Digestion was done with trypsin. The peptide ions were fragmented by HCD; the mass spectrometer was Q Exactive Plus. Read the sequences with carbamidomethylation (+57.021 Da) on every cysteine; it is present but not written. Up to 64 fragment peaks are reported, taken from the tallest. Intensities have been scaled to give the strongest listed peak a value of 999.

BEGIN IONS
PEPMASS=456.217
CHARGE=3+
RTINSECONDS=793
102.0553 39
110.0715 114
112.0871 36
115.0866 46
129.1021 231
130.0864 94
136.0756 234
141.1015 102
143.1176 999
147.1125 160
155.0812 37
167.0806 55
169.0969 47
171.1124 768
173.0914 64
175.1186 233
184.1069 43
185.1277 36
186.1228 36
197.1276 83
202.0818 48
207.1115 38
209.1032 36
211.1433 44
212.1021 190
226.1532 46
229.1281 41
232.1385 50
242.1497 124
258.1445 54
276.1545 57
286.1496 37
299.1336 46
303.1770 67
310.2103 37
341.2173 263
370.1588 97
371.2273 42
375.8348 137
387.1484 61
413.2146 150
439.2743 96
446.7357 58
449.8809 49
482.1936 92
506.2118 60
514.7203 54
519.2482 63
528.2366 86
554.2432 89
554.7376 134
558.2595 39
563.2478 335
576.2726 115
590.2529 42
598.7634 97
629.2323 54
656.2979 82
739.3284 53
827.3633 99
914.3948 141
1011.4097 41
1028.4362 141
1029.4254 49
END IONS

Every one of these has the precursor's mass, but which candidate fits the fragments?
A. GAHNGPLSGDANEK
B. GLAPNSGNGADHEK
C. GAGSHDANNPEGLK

GLAPNSGNGADHEK, choice B.

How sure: confident, 99%
Peak assignments: {"143.1176": "a_2", "171.1124": "b_2", "563.2478": "y_11 2+", "129.1021": "y_1-H2O", "212.1021": "PN internal", "147.1125": "y_1", "413.2146": "y_3", "914.3948": "y_9", "1028.4362": "y_10", "375.8348": "y_11 3+", "554.7376": "y_11-NH3 2+", "242.1497": "b_3", "110.0715": "imm H", "141.1015": "AP-CO internal", "827.3633": "y_8", "598.7634": "y_12 2+", "130.0864": "y_1-NH3", "554.2432": "y_11-H2O 2+", "528.2366": "y_4", "656.2979": "y_6", "506.2118": "y_10-NH3 2+", "276.1545": "y_2", "258.1445": "y_2-H2O", "514.7203": "y_10 2+", "202.0818": "NS internal", "169.0969": "AP internal", "299.1336": "PNS internal", "184.1069": "PN-CO internal", "590.2529": "y_12-NH3 2+", "1011.4097": "y_10-NH3", "102.0553": "imm E", "207.1115": "y_3 2+", "185.1277": "LA internal"}
Looks chimeric with: HAASDM(ox)YGSEAGR/3 at m/z 456.53, with y_1 175.1186, b_2 209.1032, y_2 232.1385, y_3 303.1770, y_5 519.2482, y_6 576.2726, b_6 629.2323